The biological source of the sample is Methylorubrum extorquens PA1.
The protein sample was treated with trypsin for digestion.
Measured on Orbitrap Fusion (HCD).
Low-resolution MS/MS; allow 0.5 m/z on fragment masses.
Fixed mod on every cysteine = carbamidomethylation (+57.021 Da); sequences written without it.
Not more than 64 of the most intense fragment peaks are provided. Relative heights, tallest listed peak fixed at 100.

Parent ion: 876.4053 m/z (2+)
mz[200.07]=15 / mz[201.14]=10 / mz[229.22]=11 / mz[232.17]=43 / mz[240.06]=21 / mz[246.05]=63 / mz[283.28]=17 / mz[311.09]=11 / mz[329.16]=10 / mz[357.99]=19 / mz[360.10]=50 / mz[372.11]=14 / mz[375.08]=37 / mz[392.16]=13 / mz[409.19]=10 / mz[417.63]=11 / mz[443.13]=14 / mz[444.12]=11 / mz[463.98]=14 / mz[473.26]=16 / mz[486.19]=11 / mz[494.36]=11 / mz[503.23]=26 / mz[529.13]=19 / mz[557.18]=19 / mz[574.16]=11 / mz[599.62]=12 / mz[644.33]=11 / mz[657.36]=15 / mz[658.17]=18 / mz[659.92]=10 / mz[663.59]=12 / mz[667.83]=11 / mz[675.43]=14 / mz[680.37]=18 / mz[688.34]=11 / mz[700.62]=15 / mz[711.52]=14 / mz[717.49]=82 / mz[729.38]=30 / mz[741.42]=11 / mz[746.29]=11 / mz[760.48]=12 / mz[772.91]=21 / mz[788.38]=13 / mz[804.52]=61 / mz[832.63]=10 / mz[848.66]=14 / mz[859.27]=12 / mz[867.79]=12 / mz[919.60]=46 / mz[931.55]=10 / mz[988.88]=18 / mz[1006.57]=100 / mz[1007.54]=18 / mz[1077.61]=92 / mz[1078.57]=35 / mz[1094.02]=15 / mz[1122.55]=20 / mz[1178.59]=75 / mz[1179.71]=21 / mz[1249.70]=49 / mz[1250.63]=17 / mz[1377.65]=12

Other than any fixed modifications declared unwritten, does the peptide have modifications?
No modification to report.

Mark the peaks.
y9 1006.57
y10 1077.61
y6 717.49
y11 1178.59
b2 246.05
y7 804.52
y3 360.10
y12 1249.70
y8 919.60
y2 232.17
b3 375.08
y10 13C 1078.57
b7-NH3 729.38
b4 503.23
y11 13C 1179.71
b5-NH3 557.18
y9 13C 1007.54
y12 13C 1250.63
y4 473.26
b6-H2O 657.36
b6 675.43
y13 1377.65
b4-NH3 486.19
b5 574.16
b7 746.29

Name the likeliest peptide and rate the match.
1. MNEQATASDSPFIQGR | firm

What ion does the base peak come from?
Identity of m/z 1006.57: y9 - the last 9 residues (SDSPFIQGR), charge 1+.

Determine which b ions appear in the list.
b2, b3, b4, b5, b6 and b7.

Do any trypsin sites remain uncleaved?
Zero missed sites.